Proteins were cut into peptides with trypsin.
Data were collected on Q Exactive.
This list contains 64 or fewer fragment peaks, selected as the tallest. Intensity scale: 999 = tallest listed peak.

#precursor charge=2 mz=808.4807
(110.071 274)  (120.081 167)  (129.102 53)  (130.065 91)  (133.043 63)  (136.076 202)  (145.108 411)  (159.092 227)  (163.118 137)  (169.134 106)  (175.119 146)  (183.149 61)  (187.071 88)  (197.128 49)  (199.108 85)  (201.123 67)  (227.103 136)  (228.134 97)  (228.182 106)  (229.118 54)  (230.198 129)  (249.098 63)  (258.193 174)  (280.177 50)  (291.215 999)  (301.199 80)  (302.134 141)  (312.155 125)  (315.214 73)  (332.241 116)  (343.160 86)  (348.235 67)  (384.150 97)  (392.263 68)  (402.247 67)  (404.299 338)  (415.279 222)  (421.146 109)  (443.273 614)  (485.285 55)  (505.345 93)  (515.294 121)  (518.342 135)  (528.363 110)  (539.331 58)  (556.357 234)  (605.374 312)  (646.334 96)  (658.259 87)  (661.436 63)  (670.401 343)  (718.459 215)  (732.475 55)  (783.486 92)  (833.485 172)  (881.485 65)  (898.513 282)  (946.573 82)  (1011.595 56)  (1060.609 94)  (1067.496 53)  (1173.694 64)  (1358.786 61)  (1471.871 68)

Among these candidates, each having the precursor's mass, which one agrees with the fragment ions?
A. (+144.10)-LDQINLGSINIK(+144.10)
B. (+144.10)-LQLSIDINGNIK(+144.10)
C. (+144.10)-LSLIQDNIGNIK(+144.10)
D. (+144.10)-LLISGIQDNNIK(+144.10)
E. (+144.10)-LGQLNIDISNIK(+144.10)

(E)
b and y ions with a match: 7 for A, 5 for B, 5 for C, 5 for D and 18 for E.

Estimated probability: 99%
Interpreted peaks:
m/z 145.11: tag ion
m/z 201.12: int IS
m/z 228.13: int LN
m/z 229.12: int ID
m/z 230.20: a1
m/z 258.19: b1
m/z 291.22: y1
m/z 315.21: b2
m/z 343.16: int NID
m/z 404.30: y2
m/z 415.28: a3
m/z 443.27: b3
m/z 518.34: y3
m/z 528.36: a4
m/z 539.33: b4-NH3
m/z 556.36: b4
m/z 605.37: y4
m/z 670.40: b5
m/z 718.46: y5
m/z 783.49: b6
m/z 833.49: y6
m/z 881.49: b7-NH3
m/z 898.51: b7
m/z 946.57: y7
m/z 1011.60: b8
m/z 1060.61: y8
m/z 1173.69: y9
m/z 1358.79: y11